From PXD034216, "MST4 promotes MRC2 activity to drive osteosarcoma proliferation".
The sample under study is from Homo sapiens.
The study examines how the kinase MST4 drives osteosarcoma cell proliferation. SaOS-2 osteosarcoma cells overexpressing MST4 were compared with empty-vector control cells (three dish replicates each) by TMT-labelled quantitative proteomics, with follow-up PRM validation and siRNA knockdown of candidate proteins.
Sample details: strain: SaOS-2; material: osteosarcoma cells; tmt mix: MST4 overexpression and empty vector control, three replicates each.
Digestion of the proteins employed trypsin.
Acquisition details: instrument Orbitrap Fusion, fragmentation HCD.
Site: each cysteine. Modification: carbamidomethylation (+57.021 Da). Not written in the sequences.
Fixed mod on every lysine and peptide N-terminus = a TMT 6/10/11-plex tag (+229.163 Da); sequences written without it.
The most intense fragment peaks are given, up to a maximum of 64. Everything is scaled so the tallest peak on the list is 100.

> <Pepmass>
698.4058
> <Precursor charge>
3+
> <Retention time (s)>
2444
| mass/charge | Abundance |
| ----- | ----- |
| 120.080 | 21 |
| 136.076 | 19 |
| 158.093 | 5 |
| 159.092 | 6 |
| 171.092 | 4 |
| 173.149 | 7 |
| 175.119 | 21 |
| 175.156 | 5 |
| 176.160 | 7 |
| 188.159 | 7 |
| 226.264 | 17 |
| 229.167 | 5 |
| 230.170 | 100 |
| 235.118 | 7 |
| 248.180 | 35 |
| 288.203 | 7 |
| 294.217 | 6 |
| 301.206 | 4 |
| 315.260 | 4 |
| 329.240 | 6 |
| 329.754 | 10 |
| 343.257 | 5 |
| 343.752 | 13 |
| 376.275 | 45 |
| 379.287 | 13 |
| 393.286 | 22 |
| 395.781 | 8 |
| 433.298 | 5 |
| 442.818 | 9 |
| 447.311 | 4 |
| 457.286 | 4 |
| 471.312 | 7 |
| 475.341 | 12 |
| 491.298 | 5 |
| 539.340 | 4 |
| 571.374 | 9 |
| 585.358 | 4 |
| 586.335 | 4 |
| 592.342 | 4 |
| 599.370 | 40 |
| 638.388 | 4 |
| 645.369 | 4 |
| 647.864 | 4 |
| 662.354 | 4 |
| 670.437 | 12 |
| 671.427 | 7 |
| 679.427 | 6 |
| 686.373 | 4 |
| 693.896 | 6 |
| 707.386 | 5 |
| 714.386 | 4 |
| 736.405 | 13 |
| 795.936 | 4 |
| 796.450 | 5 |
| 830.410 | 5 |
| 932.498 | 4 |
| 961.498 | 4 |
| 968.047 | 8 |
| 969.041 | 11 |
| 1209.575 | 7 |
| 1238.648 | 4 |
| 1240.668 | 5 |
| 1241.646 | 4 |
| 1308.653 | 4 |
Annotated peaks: 120.080 (immonium F); 230.170 (tag ion); 294.217 (b1(2+)); 343.752 (b2(2+)); 376.275 (y1); 393.286 (b3(2+)); 442.818 (b4(2+)); 475.341 (y2); 679.427 (y4); 736.405 (b10(2+)); 1209.575 (y9); 1308.653 (y10)
Top candidate: KVVVCDN(-nh3)GTGFVK (likely)
Observed mass: 2092.196 Da